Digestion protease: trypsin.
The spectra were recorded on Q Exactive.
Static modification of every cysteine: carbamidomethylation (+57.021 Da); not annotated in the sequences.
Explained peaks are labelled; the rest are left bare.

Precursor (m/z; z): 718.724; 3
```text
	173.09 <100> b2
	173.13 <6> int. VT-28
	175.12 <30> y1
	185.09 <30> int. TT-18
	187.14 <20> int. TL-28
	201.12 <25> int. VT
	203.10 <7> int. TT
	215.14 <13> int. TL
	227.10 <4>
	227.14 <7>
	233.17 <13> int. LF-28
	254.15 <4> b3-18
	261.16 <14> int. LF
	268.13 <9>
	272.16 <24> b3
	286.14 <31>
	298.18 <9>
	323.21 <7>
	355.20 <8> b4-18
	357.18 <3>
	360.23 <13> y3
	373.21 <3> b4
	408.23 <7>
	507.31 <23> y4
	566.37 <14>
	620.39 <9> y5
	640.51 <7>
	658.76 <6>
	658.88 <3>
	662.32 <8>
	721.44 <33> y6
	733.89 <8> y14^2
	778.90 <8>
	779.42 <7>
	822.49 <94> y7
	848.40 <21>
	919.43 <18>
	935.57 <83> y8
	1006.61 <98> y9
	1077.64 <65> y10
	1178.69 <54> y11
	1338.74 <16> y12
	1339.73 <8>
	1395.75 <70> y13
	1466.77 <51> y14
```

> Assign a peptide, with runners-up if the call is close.
#1 TAVTTTLAGCTAALTTLFGKR, 0.99

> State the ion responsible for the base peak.
The peak at m/z 173.09 comes from b2, that is, the first 2 residues (TA), charge 1+.

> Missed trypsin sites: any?
The peptide has 1, after K20.